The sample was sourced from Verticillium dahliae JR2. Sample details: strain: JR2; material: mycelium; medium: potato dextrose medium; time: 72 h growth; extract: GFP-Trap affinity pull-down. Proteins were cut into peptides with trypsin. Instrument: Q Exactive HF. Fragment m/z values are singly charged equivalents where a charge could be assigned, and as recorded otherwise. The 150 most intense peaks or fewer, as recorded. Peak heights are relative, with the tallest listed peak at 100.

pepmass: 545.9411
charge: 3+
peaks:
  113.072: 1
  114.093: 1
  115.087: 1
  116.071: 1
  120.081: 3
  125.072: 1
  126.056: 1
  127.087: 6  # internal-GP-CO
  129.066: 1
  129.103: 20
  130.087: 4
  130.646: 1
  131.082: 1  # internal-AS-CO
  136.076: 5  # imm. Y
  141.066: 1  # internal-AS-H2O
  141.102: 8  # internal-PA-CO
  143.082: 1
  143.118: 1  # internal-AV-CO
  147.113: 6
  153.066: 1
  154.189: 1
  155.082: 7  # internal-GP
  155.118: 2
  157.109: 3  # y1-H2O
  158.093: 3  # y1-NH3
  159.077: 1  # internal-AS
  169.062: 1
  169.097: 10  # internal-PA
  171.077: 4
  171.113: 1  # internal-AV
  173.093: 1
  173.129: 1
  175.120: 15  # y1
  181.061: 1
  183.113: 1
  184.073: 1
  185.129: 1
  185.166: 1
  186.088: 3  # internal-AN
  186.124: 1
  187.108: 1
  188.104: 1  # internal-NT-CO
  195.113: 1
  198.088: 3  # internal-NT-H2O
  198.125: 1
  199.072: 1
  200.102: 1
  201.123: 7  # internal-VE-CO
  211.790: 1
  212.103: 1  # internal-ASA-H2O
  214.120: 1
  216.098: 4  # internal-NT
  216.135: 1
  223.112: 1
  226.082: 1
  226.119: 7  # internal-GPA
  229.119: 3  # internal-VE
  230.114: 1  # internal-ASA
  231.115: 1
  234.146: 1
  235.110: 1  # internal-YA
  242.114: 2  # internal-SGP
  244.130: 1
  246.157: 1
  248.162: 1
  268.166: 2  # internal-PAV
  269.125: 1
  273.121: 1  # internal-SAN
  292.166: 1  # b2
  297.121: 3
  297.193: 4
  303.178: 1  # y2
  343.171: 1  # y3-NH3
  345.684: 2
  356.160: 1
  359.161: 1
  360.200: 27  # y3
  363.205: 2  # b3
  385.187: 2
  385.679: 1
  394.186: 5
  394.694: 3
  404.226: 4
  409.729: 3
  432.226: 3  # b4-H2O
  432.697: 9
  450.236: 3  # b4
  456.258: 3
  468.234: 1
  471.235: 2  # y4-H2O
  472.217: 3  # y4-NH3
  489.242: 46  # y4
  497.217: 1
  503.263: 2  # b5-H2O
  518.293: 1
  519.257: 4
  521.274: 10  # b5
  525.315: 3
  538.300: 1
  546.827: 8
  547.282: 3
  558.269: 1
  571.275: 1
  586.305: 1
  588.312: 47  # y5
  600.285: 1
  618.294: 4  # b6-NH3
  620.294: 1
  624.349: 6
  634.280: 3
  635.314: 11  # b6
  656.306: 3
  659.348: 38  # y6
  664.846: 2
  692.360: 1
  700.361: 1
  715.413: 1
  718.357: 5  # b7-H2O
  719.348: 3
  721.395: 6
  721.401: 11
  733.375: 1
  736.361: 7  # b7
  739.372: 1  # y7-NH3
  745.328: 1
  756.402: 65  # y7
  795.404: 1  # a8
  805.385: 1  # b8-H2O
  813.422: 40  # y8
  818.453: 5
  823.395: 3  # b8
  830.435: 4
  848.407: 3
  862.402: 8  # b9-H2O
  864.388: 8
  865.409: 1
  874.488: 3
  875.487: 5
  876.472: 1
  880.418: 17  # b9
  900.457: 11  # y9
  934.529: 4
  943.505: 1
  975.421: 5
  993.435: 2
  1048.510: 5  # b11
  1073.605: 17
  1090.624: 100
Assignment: KYASANTSGPAVEGQR
Probability: 0.99
Modified residues: none
Chemical formula: C68H110N22O25
Monoisotopic mass: 1634.8012 Da
Mass error: +0.1 ppm
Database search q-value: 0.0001
Species: Verticillium dahliae
Precursor neutral mass: 1634.801 Da